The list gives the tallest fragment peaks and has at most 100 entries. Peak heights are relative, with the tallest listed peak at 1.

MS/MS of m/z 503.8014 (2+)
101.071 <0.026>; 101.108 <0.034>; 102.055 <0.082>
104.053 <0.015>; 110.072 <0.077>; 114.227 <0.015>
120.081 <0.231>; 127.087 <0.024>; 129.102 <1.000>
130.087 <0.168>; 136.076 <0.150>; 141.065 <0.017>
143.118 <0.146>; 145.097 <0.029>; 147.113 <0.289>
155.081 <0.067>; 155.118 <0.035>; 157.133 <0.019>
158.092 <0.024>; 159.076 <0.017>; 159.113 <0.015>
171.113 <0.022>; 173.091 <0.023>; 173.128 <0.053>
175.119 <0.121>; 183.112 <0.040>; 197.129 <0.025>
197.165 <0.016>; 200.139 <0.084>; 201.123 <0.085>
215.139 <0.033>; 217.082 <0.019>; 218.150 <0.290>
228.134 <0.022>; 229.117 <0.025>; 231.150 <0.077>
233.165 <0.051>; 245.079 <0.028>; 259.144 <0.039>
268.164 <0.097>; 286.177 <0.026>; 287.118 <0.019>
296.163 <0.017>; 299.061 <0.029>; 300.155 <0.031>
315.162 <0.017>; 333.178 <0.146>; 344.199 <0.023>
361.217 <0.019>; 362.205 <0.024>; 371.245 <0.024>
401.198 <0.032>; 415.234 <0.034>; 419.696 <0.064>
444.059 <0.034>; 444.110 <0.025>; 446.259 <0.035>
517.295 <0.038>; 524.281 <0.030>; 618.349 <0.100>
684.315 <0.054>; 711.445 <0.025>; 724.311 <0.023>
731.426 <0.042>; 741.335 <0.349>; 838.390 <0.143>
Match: KFLTAIDAK
Reliability: firm
Chemical formula: C47H79N11O13 | Explained intensity: 54% | Bonds covered: 7 of 8 | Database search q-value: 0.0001 | Protein match: Acetyltransferase (GNAT) domain protein (TPHV1_420005, A0A0B7GVK6) | Location: 204-212 | Neutral mass: 1005.588 Da | Residues the ladder does not order: K1-F2
Peak annotations: a1 = 101.108, imm. F = 120.081, y1-H2O = 129.102, y1-NH3 = 130.087, y1 = 147.113, y2-H2O = 200.139, y2-NH3 = 201.123, y2 = 218.150, b2-NH3 = 259.144, int. LTA = 286.177, int. AID = 300.155, y3-H2O = 315.162, y3 = 333.178, int. FLT-H2O = 344.199, int. FLT = 362.205, b3-H2O = 371.245, y4 = 446.259, y5 = 517.295, y6 = 618.349, y7 = 731.426
Probable second peptide in the scan: GIPGC[+57.0215]YSVR (2+, m/z 504.75): b2 = 171.113, y1 = 175.119, b3 = 268.164, y3 = 361.217, y4 = 524.281, y5 = 684.315, y6 = 741.335, y7 = 838.390

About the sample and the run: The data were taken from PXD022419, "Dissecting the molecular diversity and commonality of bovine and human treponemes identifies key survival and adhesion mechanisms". Recorded for this sample: material: cell pellet. Protease for the digest: trypsin. MS/MS acquired on Q Exactive.